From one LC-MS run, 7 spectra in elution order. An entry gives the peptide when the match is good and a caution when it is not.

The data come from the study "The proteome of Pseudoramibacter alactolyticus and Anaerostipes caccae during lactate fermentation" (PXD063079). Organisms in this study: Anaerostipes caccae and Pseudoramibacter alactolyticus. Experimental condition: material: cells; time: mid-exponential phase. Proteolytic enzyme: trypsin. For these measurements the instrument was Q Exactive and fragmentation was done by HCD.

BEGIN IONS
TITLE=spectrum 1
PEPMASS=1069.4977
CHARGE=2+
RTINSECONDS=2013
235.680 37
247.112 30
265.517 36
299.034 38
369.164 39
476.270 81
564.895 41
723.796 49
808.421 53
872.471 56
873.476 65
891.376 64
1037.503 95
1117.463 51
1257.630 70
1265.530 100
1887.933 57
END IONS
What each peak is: 476.270 = y4, 872.471 = y8, 873.476 = y8 iso1, 1257.630 = y12, 1265.530 = b11
ID: FVADYHM(+15.99)ANAEPAEVSIEK at M+1
Chance of being right: 60%

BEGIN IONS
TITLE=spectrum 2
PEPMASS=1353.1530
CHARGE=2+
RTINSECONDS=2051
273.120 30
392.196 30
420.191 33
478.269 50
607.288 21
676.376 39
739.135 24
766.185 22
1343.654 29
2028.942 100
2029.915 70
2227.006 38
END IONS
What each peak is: 273.120 = b3, 420.191 = b4, 478.269 = y4, 676.376 = b6, 1343.654 = parent-NH3^2
ID: GSQFKKPLLEFSGAC(+57.02)AGC(+57.02)GETPYAK at M+2
Chance of being right: 60%

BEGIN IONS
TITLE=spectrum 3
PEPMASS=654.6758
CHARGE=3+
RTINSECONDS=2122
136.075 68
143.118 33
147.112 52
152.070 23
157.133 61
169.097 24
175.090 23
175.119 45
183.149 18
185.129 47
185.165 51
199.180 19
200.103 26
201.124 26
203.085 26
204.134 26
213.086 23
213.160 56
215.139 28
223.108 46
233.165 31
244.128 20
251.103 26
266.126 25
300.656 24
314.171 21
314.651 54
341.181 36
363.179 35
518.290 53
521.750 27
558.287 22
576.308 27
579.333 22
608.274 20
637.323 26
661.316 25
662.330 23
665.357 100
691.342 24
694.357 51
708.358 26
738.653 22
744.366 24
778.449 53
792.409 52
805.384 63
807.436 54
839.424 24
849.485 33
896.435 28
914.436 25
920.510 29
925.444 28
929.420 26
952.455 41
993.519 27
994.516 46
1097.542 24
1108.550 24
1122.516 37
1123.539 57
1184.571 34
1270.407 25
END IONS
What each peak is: 136.075 = immonium Y, 143.118 = a2, 147.112 = y1, 518.290 = y5, 521.750 = b9^2, 665.357 = y6, 694.357 = b6-H2O, 778.449 = y7, 849.485 = y8, 896.435 = b8-H2O, 914.436 = b8, 920.510 = y9, 1184.571 = b11
ID: IGIQHYN(+0.98)SQAALFGQSVK
Chance of being right: 65%
Could also be: IGIQ(+0.98)HYNSQAALFGQSVK (20%)
Positional isomers that this scan does not fully resolve.

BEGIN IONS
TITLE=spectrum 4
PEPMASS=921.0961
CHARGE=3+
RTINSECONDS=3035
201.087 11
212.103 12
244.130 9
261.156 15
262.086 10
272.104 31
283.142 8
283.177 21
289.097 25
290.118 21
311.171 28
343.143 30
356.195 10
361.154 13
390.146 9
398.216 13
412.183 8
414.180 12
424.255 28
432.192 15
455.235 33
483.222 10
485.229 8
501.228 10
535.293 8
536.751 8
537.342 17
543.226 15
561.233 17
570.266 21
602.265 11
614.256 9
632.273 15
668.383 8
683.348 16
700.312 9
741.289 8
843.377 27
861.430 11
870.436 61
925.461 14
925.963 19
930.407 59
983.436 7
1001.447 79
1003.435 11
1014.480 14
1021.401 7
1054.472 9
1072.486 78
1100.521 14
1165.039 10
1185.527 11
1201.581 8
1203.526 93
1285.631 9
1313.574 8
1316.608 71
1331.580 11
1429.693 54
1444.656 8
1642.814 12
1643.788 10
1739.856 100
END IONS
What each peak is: 201.087 = int AE, 212.103 = int PGG, 244.130 = y3-NH3, 261.156 = y3, 262.086 = int TC(+57.02), 272.104 = b3-H2O, 283.142 = int QPG, 289.097 = int C(+57.02)Q, 290.118 = b3, 311.171 = int PGGV, 343.143 = b4-H2O, 361.154 = b4, 390.146 = int TC(+57.02)Q, 398.216 = y4, 414.180 = b5-H2O, 424.255 = int PGGVI, 432.192 = b5, 455.235 = y5, 501.228 = y10^2, 536.751 = y11^2, 537.342 = int PGGVII, 543.226 = b6-H2O, 561.233 = b6, 570.266 = y6, 602.265 = y12^2, 614.256 = b7-H2O, 632.273 = b7, 683.348 = y7, 843.377 = y8, 861.430 = y18-H2O^2, 870.436 = y18^2, 925.461 = y19-H2O^2, 925.963 = y19-H2O^2 iso1, 930.407 = y9, 983.436 = y10-H2O, 1001.447 = y10, 1014.480 = y20^2, 1021.401 = b10, 1054.472 = y11-H2O, 1072.486 = y11, 1100.521 = y22^2, 1165.039 = y23^2, 1185.527 = y12-H2O, 1203.526 = y12, 1313.574 = b14-H2O, 1316.608 = y13, 1331.580 = b14, 1429.693 = y14, 1444.656 = b15, 1642.814 = y17, 1739.856 = y18
ID: GMTAAEATC(+57.02)QPGGVIIMAASC(+57.02)IDGHGGK at M+1
Chance of being right: 99%

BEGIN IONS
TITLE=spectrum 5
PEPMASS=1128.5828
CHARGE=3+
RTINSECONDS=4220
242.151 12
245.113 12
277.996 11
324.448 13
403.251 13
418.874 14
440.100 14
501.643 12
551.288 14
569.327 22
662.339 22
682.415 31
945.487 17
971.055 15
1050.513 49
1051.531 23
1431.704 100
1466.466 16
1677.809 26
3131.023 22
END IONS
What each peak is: 242.151 = int QI, 569.327 = b5, 662.339 = y6, 682.415 = b6, 1050.513 = y10, 1431.704 = y14
ID: LIVDQIPNGAC(+57.02)LQLGIGGMPNAVGSMIAESDLK at M+2
Chance of being right: 45%
Could also be: LIVDQIPN(+0.98)GAC(+57.02)LQLGIGGMPNAVGSMIAESDLK at M+1 (15%)
The extra dalton could be deamidation or an isotope peak.

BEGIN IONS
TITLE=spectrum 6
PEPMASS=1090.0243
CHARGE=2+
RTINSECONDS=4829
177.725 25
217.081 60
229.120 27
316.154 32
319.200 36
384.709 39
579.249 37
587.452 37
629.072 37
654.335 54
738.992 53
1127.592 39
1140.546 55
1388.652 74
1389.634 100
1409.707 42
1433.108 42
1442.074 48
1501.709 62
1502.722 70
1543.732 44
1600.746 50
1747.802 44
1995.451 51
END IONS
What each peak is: 217.081 = b2, 316.154 = b3, 319.200 = y3, 654.335 = y6, 1140.546 = y10, 1388.652 = y12, 1409.707 = b12, 1501.709 = y13, 1502.722 = y13 iso1
ID: SEVDFVITFEELDGMFTAK at M+1
Chance of being right: 90%

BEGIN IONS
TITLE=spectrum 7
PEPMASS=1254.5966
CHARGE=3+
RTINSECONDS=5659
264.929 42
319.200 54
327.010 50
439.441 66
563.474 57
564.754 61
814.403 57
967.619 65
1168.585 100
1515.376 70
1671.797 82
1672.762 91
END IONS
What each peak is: 319.200 = y3, 1168.585 = y10, 1671.797 = y14
ID: LFNYYGAADAESVIIAM(+15.99)GSVC(+57.02)ETIDETIDYLTAK at M+2
Chance of being right: 55%